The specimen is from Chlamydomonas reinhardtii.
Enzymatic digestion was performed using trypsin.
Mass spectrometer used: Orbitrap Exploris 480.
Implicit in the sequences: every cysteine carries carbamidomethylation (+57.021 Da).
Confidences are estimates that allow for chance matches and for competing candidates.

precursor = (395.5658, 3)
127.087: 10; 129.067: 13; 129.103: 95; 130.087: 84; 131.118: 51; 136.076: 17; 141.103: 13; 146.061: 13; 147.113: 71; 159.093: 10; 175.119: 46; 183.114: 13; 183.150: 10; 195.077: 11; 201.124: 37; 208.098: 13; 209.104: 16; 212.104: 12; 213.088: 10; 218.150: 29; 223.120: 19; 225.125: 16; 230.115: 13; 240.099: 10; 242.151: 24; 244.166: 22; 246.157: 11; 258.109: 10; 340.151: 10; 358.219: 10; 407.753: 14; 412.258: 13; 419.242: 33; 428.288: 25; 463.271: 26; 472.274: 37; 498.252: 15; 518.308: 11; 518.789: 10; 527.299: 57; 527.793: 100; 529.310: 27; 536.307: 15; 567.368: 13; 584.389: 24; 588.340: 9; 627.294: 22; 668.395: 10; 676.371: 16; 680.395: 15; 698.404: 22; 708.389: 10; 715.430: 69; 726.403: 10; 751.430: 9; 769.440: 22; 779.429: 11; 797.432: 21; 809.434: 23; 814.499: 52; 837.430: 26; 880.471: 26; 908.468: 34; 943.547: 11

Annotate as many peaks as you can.
147.113: y1
218.150: y2
428.288: y4
584.389: y5
715.430: y6
358.219: y6^2
814.499: y7
407.753: y7^2
943.547: y8
472.274: y8^2
536.307: y9^2
242.151: b2
129.103: y1-H2O
130.087: y1-NH3
201.124: y2-NH3
567.368: y5-NH3
698.404: y6-NH3
463.271: y8-H2O^2
527.299: y9-H2O^2
527.793: y9-NH3^2
225.125: b2-NH3
837.430: b7-NH3
230.115: internal QE-CO
240.099: internal QE-H2O
258.109: internal QE

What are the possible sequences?
LQEVMRPLAK
Confidence in the match: 0.99

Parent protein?
Amine oxidase domain-containing protein (CHLRE_16g674950v5, A8J3K3), residues 170 to 179.

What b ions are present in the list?
b2.